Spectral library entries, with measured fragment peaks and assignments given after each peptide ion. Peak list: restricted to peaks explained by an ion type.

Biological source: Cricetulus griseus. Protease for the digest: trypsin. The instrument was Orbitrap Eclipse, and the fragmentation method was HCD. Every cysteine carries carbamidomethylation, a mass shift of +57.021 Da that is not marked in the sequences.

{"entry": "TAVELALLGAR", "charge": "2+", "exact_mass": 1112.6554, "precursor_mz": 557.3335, "mz_values": [145.097,173.092,175.119,242.151,244.166,254.150,272.161,298.214,303.176,342.200,401.203,416.261,529.343,600.382,713.465,824.504,842.507,941.574], "intensity_values": [562,774,248,68,56,62,279,65,317,73,140,207,341,782,764,68,1000,518], "label": ["a2","b2","y1","internal LGA","a3","b3-H2O","b3","internal LAL","y3","internal VEL","b4","y4","y5","y6","y7","y8-H2O","y8","y9"]}
Probability: 99%

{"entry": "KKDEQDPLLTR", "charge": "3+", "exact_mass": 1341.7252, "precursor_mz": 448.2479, "mz_values": [158.091,175.119,186.122,300.198,364.163,389.251,502.337,535.259,599.388,629.327], "intensity_values": [72,463,69,562,261,725,308,105,1000,109], "label": ["y1-NH3","y1","y3-H2O(2+)","y5(2+)","b6-NH3(2+)","y3","y4","y9-NH3(2+)","y5","b5"]}
Probability: 99%